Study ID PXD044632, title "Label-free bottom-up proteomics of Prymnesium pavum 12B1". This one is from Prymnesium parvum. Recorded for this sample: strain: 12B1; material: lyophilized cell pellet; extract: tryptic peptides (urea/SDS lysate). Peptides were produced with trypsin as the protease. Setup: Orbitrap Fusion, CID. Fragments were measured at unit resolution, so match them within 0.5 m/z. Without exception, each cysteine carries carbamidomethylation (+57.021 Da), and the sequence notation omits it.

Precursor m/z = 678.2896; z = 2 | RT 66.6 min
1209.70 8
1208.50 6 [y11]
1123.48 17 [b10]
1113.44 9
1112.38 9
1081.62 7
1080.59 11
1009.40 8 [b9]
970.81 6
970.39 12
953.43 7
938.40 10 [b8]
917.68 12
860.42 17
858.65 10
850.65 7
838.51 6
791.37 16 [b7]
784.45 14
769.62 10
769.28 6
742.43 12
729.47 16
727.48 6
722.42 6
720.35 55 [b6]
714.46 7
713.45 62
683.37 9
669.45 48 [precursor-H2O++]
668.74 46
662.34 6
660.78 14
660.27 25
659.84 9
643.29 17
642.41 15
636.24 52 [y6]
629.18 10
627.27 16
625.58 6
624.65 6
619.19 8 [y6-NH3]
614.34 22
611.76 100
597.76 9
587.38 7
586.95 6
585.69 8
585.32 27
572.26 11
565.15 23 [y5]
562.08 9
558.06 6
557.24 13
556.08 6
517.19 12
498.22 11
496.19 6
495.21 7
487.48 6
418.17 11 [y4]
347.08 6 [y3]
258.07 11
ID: FTEQDVAM(ox)ANVD
Chance of being right: 0.99
Modifications: oxidation on M8; Calculated mass: 1354.5711 Da; Error: -4.8 ppm; Matched intensity: 27%; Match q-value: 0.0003; Residues whose order the peaks leave open: T2-V6, V11-D12